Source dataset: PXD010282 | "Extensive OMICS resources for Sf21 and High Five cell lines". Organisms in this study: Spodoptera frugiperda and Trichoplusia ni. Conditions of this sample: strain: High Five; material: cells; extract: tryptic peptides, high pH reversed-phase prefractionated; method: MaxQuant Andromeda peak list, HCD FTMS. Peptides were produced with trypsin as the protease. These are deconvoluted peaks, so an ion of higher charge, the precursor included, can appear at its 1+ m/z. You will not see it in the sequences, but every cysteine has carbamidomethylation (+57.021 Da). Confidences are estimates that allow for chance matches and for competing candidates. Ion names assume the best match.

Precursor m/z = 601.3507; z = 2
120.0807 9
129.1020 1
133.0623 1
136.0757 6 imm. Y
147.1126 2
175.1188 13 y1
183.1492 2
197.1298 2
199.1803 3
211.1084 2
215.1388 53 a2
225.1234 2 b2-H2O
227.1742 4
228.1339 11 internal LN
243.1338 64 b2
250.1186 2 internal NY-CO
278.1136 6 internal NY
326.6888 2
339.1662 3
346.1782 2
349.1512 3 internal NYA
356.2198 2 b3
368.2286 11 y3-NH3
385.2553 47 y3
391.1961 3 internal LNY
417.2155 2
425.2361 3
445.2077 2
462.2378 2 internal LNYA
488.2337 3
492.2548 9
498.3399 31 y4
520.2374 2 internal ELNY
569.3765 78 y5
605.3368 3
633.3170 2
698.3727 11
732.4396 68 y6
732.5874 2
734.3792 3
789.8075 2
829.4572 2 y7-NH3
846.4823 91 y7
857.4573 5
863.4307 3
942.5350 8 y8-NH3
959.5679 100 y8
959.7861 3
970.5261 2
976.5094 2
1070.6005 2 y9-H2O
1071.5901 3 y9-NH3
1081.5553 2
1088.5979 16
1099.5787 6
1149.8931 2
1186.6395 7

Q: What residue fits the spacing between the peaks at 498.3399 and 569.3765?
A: The step is 71.0366; alanine (A) has residue mass 71.0371 and matches it.

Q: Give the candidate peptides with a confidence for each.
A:
#1 LELNYALPLR: 99%

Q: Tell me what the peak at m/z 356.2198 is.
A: Peak m/z 356.2198 -> b3: the first 3 residues (LEL), charge 1+.

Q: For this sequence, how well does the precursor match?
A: Theoretical m/z = 601.3506, thus error = +0.2 ppm.

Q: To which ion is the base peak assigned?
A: At m/z 959.5679 the ion is y8, which denotes the last 8 residues (LNYALPLR), charge 1+.

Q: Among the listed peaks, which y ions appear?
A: y1, y3, y4, y5, y6, y7 and y8.